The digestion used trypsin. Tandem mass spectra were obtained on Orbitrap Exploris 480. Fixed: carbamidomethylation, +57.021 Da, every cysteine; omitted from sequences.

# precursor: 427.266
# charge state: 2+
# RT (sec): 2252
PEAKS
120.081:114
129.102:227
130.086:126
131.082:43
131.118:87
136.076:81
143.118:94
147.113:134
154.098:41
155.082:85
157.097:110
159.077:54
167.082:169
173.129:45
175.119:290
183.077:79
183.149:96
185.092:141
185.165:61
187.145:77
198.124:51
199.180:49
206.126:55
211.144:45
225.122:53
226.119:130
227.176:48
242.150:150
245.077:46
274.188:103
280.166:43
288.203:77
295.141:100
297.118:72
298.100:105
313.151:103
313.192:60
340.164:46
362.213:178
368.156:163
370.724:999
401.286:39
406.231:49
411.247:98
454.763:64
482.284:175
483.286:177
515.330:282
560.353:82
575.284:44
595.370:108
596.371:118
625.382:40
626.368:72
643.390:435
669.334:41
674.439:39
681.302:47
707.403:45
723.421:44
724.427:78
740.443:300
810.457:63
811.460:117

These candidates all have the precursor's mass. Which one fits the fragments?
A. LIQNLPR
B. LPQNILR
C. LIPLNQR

Answer: B

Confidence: secure, 99%
What each peak is: y1 = 175.119, a2 = 183.149, b2 = 211.144, y2 = 288.203, internal PQN = 340.164, y6-NH3^2+ = 362.213, y6^2+ = 370.724, y3 = 401.286, y4 = 515.330, y5-NH3 = 626.368, y5 = 643.390, y6-NH3 = 723.421, y6 = 740.443